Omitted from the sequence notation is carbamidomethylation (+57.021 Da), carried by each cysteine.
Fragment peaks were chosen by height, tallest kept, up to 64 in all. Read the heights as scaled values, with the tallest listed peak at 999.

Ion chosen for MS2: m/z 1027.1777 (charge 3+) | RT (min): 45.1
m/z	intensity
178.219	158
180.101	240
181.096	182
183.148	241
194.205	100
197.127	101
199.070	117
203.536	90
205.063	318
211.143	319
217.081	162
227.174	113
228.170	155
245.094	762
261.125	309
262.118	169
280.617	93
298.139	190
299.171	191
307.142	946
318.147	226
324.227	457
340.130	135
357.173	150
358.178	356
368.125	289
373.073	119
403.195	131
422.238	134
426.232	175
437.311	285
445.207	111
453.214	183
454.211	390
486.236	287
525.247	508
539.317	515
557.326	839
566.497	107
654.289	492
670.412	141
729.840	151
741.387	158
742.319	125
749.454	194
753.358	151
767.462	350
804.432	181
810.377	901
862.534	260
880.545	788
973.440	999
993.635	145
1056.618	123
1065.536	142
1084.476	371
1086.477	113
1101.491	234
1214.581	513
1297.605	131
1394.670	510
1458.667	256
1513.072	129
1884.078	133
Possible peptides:
- ESVKIPLIIM(ox)GYFNPM(ox)LQYGVEAFCK [99%]
Modifications: oxidation on M10 and oxidation on M16 | Calculated monoisotopic mass: 3078.5269 Da | Precursor mass error: -5.1 ppm | Share of listed intensity explained: 81% | Species: Flavobacterium johnsoniae | Residues the ladder does not order: E1-S2, V3-I5, P6-L7, M10-N14, P15-M16, C25-K26
Matched peaks:
178.219	158	?
180.101	240	?
181.096	182	?
183.148	241	internal IP-CO
194.205	100	?
197.127	101	?
199.070	117	b2-H2O
203.536	90	?
205.063	318	internal M(ox)G
211.143	319	internal IP
217.081	162	b2
227.174	113	internal LI
228.170	155	internal VK
245.094	762	internal PM(ox)
261.125	309	internal IM(ox)
262.118	169	internal FN
280.617	93	?
298.139	190	b3-H2O
299.171	191	?
307.142	946	y2
318.147	226	internal IM(ox)G
324.227	457	internal IPL
340.130	135	?
357.173	150	internal GVEA
358.178	356	internal PM(ox)L
368.125	289	internal M(ox)GY
373.073	119	?
403.195	131	?
422.238	134	?
426.232	175	b4-H2O
437.311	285	internal IPLI
445.207	111	?
453.214	183	?
454.211	390	y3
486.236	287	internal PM(ox)LQ
525.247	508	y4
539.317	515	b5-H2O
557.326	839	b5
566.497	107	?
654.289	492	y5
670.412	141	?
729.840	151	y12 2+
741.387	158	?
742.319	125	?
749.454	194	b7-H2O
753.358	151	y6
767.462	350	b7
804.432	181	?
810.377	901	y7
862.534	260	b8-H2O
880.545	788	b8
973.440	999	y8
993.635	145	b9
1056.618	123	?
1065.536	142	?
1084.476	371	y9-NH3
1086.477	113	?
1101.491	234	y9
1214.581	513	y10
1297.605	131	?
1394.670	510	y12-CH4SO
1458.667	256	y12
1513.072	129	?
1884.078	133	?

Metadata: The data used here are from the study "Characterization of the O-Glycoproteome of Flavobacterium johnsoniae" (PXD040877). The sample analysed here came from Flavobacterium johnsoniae UW101. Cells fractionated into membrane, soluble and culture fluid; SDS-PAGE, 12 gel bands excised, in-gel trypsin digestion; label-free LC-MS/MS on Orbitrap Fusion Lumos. Conditions of this sample: strain: UW101; material: soluble fraction; extract: SDS-PAGE gel bands, trypsin digest. Proteolysis was carried out with trypsin. Instrument of acquisition: Orbitrap Fusion Lumos.